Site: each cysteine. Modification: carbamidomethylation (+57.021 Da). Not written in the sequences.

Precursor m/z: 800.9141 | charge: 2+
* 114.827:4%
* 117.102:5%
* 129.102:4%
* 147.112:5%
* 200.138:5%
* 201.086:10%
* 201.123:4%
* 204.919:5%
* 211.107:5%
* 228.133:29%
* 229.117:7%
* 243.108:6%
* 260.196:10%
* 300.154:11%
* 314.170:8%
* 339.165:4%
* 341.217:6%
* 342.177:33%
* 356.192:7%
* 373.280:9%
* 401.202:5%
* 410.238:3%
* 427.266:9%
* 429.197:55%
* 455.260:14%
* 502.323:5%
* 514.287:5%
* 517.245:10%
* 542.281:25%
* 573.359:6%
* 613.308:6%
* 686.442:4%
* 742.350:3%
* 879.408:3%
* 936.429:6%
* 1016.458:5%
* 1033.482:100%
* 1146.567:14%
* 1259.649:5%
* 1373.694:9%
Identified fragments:
- y4, 613.308
- y5 +E, 742.350
- y6 +H, 879.408
- y7 +G, 936.429
- y8 +P, 1033.482
- y8^2+, 517.245
- y9 +L, 1146.567
- y10 +L, 1259.649
- y11 +N, 1373.694
- b2 +VQ, 228.133
- b3 +N, 342.177
- b4 +L, 455.260
- y8-NH3, 1016.458
- b2-NH3, 211.107
- a2, 200.138
- a4, 427.266
- int(QN), 243.108
- int(NLL), 341.217
- int(QNL), 356.192
Top candidate: VQNLLPGHEYQFR - very high
Matched intensity: 58%
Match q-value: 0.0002

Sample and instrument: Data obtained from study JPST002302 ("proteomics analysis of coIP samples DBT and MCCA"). Biological source: Mus musculus. Conditions of this sample: genotype: wild type; treatment: anti-MCCA antibody pull-down. Proteins were subjected to digestion with trypsin. These are HCD spectra acquired on Q Exactive.